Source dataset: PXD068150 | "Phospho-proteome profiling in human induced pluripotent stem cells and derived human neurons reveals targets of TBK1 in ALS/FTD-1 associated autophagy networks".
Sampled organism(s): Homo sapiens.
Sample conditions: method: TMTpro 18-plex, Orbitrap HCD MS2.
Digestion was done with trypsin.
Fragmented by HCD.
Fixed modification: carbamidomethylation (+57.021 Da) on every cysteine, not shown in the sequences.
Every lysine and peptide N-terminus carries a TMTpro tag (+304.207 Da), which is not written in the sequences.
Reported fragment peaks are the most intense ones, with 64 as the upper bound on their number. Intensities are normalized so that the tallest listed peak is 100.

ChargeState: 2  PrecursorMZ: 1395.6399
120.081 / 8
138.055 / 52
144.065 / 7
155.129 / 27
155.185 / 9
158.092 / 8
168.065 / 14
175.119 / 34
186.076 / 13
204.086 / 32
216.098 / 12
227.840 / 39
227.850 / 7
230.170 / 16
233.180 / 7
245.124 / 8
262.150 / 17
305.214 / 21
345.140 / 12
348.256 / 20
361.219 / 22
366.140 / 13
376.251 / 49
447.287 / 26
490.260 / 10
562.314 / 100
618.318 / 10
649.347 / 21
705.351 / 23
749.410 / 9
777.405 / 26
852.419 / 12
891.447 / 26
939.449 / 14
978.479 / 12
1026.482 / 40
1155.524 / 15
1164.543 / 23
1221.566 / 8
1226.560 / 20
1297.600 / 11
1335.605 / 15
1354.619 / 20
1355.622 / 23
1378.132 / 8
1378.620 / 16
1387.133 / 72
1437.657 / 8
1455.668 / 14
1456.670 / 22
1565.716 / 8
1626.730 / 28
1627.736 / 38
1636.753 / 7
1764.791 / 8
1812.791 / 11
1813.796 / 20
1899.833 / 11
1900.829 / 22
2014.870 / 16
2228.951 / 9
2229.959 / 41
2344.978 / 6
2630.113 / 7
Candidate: AADSQNSGEGNTGAAESSFSQEVSR [very high]
Elemental formula: C105[13C]7H177N33[15N]2O48 | Monoisotopic mass: 2789.2661 Da | Share of listed intensity explained: 73% | Backbone bonds with an ion: 23 of 24 | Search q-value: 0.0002 | From protein: Nucleoprotein TPR (TPR, P12270) | Species: Homo sapiens | Residues the ladder does not order: G8-E9
Interpreted peaks:
- y1, 175.12
- y2, 262.15
- y3, 361.22
- y4, 490.26
- y5, 618.32
- y6, 705.35
- y7, 852.42
- y8, 939.45
- y9, 1026.48
- y10, 1155.52
- y11, 1226.56
- y12, 1297.60
- y13, 1354.62
- y14, 1455.67
- y16, 1626.73
- y18, 1812.79
- y19, 1899.83
- y22, 2228.95
- b1, 376.25
- b2, 447.29
- b3, 562.31
- b4, 649.35
- b5, 777.41
- b6, 891.45
- b7, 978.48
- b9, 1164.54
- b10, 1221.57
- b11, 1335.61
- b16, 1764.79
- y1-NH3, 158.09
- y2-NH3, 245.12
- y14-H2O, 1437.66
- a1, 348.26
- a5, 749.41
- p-NH3 2+, 1387.13
- int SQ, 216.10
- int SQE, 345.14
- imm(F), 120.08
- tag ion, 305.21
- y13 13C, 1355.62
- y14 13C, 1456.67
- y16 13C, 1627.74
- y18 13C, 1813.80
- y19 13C, 1900.83